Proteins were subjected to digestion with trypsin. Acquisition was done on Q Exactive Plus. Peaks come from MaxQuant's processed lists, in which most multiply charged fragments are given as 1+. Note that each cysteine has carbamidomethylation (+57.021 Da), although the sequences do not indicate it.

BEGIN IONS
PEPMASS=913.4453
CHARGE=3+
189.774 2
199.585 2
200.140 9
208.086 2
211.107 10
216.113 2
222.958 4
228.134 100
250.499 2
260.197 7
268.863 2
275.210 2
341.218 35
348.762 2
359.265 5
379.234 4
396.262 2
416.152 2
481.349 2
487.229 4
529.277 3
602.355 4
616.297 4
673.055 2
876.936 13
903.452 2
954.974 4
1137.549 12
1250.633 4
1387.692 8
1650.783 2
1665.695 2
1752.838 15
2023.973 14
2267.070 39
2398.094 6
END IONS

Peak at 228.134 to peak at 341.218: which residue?
Here the gap is 113.084, a match for leucine or isoleucine (L/I) with its residue mass of 113.084.

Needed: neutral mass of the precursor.
The value is 2737.314 Da, the product of (m/z − 1.00728) and 3.

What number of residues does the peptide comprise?
Peptide length = 23 residues.

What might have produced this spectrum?
1. LNLMGWDGVPMHHISFWDNEVLK, probability 0.99

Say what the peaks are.
200.14 a_2, 211.11 b_2-NH3, 228.13 b_2, 260.20 y_2, 341.22 b_3, 359.27 y_3, 529.28 b_5, 602.36 y_5, 616.30 PMHHI internal, 876.94 y_14++, 903.45 y_7, 954.97 y_16++, 1137.55 y_9, 1250.63 y_10, 1387.69 y_11, 1752.84 y_14, 2023.97 y_17, 2267.07 y_19, 2398.09 y_20

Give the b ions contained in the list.
b2, b3 and b5.

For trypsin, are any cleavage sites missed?
None present.

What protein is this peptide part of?
Beta-lactamase domain-containing protein (NVIE_007180, A0A060HP33), residues 111 to 133.

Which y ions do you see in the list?
y2, y3, y5, y7, y9, y10, y11, y14, y16, y17, y19 and y20.